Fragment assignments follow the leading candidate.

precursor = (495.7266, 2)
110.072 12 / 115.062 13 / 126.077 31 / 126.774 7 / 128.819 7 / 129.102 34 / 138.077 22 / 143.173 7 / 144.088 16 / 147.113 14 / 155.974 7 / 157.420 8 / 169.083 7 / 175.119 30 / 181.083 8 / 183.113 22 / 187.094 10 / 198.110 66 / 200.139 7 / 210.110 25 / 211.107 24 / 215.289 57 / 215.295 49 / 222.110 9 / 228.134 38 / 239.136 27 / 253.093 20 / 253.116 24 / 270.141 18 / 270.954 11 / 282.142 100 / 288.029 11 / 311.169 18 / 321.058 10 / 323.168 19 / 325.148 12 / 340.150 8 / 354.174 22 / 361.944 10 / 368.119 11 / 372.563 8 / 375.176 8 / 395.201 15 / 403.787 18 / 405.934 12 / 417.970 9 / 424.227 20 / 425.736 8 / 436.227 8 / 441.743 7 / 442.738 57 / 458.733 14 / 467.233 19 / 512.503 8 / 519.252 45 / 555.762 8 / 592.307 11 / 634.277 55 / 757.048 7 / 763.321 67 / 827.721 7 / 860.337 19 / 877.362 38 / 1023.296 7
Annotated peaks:
y6	763.321
y5	634.277
y4	519.252
b2	228.134
y7	877.362
y1	175.119
b2-NH3	211.107
y7-NH3	860.337
b3-NH3	340.150
a2	200.139
Peptide matches:
  LNEDTQDR	99%
Modified residues: none | Molecular formula: C38H63N13O18 | Calculated mass: 989.4414 Da | Mass error: -2.8 ppm | Intensity explained: 25% | Source protein: ATP synthase subunit b (atpF, P27181) | Neutral mass: 989.439 Da

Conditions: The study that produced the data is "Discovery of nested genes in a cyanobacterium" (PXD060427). The origin of the sample is Synechocystis sp. PCC 6803. The study combined ribosome profiling and deep proteomics to identify nested genes in the cyanobacterium Synechocystis sp. PCC 6803. FLAG-tagged proteins, including nested-gene products and their host-gene products, with sfGFP-FLAG as control, were expressed from a rhamnose-inducible plasmid and subjected to anti-FLAG co-immunoprecipitation in triplicate. Enzyme: trypsin. Instrument used: Q Exactive HF. Note that fragments of known charge are reported as if singly charged.